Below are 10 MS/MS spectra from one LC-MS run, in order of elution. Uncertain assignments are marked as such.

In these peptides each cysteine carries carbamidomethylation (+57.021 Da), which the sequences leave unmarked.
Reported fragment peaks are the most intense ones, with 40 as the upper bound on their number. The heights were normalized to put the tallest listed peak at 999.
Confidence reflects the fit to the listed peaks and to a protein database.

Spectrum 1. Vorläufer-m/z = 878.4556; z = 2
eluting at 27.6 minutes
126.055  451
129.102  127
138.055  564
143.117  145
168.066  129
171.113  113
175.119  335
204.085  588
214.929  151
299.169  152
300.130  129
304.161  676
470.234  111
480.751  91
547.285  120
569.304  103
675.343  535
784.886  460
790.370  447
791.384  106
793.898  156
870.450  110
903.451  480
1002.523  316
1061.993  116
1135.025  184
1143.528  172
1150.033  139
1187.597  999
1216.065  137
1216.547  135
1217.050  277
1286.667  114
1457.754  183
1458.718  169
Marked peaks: 143.12 is a2, 171.11 is b2, 175.12 is y1, 299.17 is b3, 300.13 is int QGN, 304.16 is y2, 470.23 is b5, 547.29 is y4, 569.30 is b6, 675.34 is y5, 784.89 is y14-NH3 2+, 790.37 is y6, 791.38 is b15 2+, 903.45 is y7, 1002.52 is y8, 1187.60 is y10, 1286.67 is y11, 1457.75 is y13
Best hit: AVQGNVGQVLDQKDER (prob. 99%)
Elemental formula: C72H122N24O27; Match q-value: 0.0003; Precursor neutral mass: 1754.897 Da

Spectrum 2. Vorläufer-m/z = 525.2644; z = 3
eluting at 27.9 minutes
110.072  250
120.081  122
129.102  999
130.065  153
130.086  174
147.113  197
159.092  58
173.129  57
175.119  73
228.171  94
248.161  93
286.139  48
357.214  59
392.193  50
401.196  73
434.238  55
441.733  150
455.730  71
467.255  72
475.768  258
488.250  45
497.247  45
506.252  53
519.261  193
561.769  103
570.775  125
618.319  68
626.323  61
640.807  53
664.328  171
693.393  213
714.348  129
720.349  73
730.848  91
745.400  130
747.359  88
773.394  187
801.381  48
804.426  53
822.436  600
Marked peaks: 110.07 is immonium H, 120.08 is immonium F, 129.10 is y1-H2O, 130.09 is y1-NH3, 147.11 is y1, 159.09 is immonium W, 248.16 is y2, 392.19 is y6-H2O 2+, 401.20 is y6 2+, 434.24 is y3, 455.73 is b8 2+, 497.25 is b9-H2O 2+, 506.25 is b9 2+, 519.26 is precursor-H2O 3+, 561.77 is b10-H2O 2+, 570.78 is b10 2+, 626.32 is b6, 664.33 is y5, 730.85 is y12 2+, 745.40 is a7, 773.39 is b7, 801.38 is y6
Best hit: IDRPGSFHTEWTK (prob. 99%)
Elemental formula: C71H104N20O21; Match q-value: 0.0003; Precursor neutral mass: 1572.771 Da

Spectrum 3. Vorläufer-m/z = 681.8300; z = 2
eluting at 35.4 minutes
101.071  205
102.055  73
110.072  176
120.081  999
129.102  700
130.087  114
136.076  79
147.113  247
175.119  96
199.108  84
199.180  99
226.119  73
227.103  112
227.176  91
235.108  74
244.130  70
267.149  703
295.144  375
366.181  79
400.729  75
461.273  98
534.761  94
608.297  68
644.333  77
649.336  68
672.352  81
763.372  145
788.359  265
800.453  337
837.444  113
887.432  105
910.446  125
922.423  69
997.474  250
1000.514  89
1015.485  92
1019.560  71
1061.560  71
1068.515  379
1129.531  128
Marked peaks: 120.08 is immonium F, 129.10 is y1-H2O, 130.09 is y1-NH3, 147.11 is y1, 235.11 is int SF, 244.13 is int DK, 267.15 is a2, 295.14 is b2, 366.18 is b3, 534.76 is y9 2+, 608.30 is y10 2+, 649.34 is y5, 763.37 is y6, 910.45 is y7, 997.47 is y8, 1068.52 is y9
Best hit: FFASFNCDKVK (prob. 99%)
Elemental formula: C63H91N15O17S; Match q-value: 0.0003; Precursor neutral mass: 1361.645 Da

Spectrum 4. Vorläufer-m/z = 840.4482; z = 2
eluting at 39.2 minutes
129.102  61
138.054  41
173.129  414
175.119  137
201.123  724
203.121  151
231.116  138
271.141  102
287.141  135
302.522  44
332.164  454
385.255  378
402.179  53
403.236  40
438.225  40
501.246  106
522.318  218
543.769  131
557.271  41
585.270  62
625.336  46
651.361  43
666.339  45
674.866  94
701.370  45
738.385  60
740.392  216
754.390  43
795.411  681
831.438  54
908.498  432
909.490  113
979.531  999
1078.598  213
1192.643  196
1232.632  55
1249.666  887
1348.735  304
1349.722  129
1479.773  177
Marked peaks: 173.13 is a2, 175.12 is y1, 201.12 is b2, 203.12 is int VM-CO, 231.12 is int VM, 271.14 is int VGN, 332.16 is b3, 385.26 is y3, 402.18 is int MVGN, 522.32 is y4, 585.27 is b6-NH3, 625.34 is y12 2+, 651.36 is y5, 674.87 is y13 2+, 701.37 is b7, 738.39 is y6, 740.39 is y14 2+, 754.39 is b8-H2O, 795.41 is y7, 831.44 is precursor-H2O 2+, 908.50 is y8, 979.53 is y9, 1078.60 is y10, 1192.64 is y11, 1232.63 is y12-NH3, 1249.67 is y12, 1348.74 is y13, 1479.77 is y14
Best hit: TVMVGNVALGSEHPIR (prob. 50%); alternatively TVMVGNVAIGSEHPIR (prob. 50%)
I/L variants: identical fragment masses.
Precursor neutral mass: 1678.882 Da

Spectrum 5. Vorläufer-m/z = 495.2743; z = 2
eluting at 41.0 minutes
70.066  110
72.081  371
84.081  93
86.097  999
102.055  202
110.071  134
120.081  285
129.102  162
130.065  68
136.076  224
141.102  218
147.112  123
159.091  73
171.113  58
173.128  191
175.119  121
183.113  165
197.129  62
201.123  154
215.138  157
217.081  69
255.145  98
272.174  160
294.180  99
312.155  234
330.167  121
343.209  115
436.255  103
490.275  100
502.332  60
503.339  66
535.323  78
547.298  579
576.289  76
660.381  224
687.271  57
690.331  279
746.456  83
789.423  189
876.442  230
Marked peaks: 70.07 is immonium P, 86.10 is immonium L/I, 102.06 is immonium E, 120.08 is immonium F, 171.11 is int LG, 173.13 is a2, 175.12 is y1, 183.11 is b2-H2O, 201.12 is b2, 217.08 is int SE, 255.15 is y2-NH3, 272.17 is y2, 312.16 is b3-H2O, 330.17 is b3, 343.21 is y3, 490.28 is y4, 547.30 is y5, 660.38 is y6, 789.42 is y7
Best hit: LSELGFAPR (prob. 99%)
Elemental formula: C45H72N12O13; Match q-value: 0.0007; Precursor neutral mass: 988.534 Da

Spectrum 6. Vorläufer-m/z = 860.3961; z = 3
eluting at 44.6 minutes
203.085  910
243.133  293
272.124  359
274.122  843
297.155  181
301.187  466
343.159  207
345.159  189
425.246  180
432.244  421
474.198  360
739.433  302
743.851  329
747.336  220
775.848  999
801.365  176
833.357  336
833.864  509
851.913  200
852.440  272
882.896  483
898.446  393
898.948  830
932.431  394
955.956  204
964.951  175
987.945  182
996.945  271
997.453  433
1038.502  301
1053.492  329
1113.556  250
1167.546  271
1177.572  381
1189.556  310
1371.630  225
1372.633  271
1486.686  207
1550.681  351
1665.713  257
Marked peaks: 203.09 is b2, 243.13 is int EI, 272.12 is int AAE, 274.12 is b3, 301.19 is y3, 345.16 is b4, 474.20 is b5, 743.85 is y14-CH4SO 2+, 747.34 is y13 2+, 775.85 is y14 2+, 801.37 is y15-CH4SO 2+, 833.36 is y15 2+, 833.86 is y15 2+ isotope, 852.44 is y7, 882.90 is y16 2+, 932.43 is y17 2+, 964.95 is y18-CH4SO 2+, 987.95 is y18-H2O 2+, 996.95 is y18 2+, 997.45 is y18 2+ isotope, 1038.50 is y9, 1053.49 is y19 2+, 1167.55 is y10, 1486.69 is y14-CH4SO, 1550.68 is y14, 1665.71 is y15
Best hit: AMAAEIEVVDGPNDEGEM(+15.99)FTRPGK (prob. 99%)
Elemental formula: C108H171N29O40S2; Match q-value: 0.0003; Precursor neutral mass: 2578.166 Da

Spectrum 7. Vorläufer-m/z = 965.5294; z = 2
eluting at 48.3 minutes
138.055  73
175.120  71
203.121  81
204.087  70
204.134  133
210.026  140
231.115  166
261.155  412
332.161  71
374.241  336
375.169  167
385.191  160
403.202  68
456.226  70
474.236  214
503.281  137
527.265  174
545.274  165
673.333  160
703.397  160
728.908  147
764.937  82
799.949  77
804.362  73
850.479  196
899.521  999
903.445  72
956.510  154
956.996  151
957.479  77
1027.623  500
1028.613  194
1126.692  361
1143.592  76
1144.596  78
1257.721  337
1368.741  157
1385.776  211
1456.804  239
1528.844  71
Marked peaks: 203.12 is a2, 204.13 is y2, 231.12 is b2, 261.16 is y3, 332.16 is b3, 374.24 is y4, 375.17 is int MTAA, 385.19 is b4-H2O, 403.20 is b4, 456.23 is b5-H2O, 474.24 is b5, 503.28 is y5, 527.27 is b6-H2O, 545.27 is b6, 673.33 is b7, 728.91 is y14 2+, 799.95 is y16 2+, 850.48 is y17 2+, 956.51 is precursor-H2O 2+, 1257.72 is y12, 1368.74 is y13-NH3, 1385.78 is y13, 1456.80 is y14
Best hit: VMTAAAQLVKPVSMELGGK (prob. 99%)
Elemental formula: C84H148N22O25S2; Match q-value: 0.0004; Precursor neutral mass: 1929.044 Da

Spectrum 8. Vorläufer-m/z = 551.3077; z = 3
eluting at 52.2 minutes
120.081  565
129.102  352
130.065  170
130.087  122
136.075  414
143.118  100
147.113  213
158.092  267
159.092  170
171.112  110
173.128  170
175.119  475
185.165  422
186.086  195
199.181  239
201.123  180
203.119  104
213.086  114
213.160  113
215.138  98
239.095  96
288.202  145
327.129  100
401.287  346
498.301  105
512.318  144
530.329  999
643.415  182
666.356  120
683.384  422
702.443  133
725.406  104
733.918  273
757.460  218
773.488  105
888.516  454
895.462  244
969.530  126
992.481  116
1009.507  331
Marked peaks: 158.09 is a2, 175.12 is y1, 186.09 is b2, 213.09 is int DP, 288.20 is y2, 327.13 is int PDN, 401.29 is y3, 498.30 is int LRID, 512.32 is y4-H2O, 530.33 is y4, 643.42 is y5, 666.36 is b6-NH3, 683.38 is b6, 725.41 is y12-NH3 2+, 733.92 is y12 2+, 757.46 is y6, 895.46 is b8, 969.53 is y8, 992.48 is b9-NH3, 1009.51 is b9
Best hit: NALRIDPDNIEILR (prob. 95%)
Elemental formula: C71H122N22O23; Precursor neutral mass: 1650.901 Da

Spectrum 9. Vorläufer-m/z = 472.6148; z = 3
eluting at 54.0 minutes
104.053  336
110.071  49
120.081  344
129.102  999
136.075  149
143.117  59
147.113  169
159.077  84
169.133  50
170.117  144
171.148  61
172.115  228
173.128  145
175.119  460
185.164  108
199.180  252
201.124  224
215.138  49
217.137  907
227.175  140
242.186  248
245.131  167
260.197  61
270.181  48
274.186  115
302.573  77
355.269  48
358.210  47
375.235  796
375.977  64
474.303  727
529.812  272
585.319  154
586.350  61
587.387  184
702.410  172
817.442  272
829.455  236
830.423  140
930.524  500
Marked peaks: 104.05 is immonium M, 173.13 is int VT-CO, 175.12 is y1, 199.18 is int IL-CO, 201.12 is int VT, 217.14 is a2, 227.18 is int IL, 242.19 is int LK, 245.13 is b2, 274.19 is y2, 355.27 is int ILK, 358.21 is b3, 375.24 is y3, 474.30 is y4, 529.81 is y9 2+, 586.35 is y10 2+, 587.39 is y5, 702.41 is y6, 817.44 is y7, 829.46 is b7, 930.52 is y8
Best hit: MILKIDDIVTVR (prob. 99%)
Elemental formula: C63H114N16O18S; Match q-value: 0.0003; Precursor neutral mass: 1414.823 Da

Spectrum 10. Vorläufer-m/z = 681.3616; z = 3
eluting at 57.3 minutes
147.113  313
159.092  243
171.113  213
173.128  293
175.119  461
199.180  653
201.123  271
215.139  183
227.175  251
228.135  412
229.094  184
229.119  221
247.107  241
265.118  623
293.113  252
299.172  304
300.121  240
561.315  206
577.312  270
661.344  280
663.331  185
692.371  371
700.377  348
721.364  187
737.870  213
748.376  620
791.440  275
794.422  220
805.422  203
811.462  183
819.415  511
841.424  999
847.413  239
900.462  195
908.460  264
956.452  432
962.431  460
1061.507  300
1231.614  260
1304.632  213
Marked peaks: 175.12 is y1, 199.18 is a2, 227.18 is b2, 299.17 is int NLA, 737.87 is y12 2+, 794.42 is y13 2+, 847.41 is y6, 908.46 is y15 2+, 962.43 is y7, 1061.51 is y8, 1304.63 is y10
Best hit: LLNNLAVDKVDYTNFFR (prob. 99%)
Elemental formula: C94H144N24O27; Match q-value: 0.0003; Precursor neutral mass: 2041.063 Da

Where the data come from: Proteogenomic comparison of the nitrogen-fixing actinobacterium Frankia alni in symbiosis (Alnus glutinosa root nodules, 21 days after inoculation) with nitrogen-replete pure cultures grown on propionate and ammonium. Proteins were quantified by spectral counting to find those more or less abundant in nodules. Pellets lysed in LDS buffer with bead-beating, short SDS-PAGE, single-band in-gel reduction, iodoacetamide alkylation and trypsin digestion. NanoLC C18 60 min gradient on a Q Exactive HF, Top20 data-dependent acquisition, spectral counting. Experimental condition: organism: Frankia alni; strain: ACN14a. The protease here was trypsin. The peptides were measured on Q Exactive HF.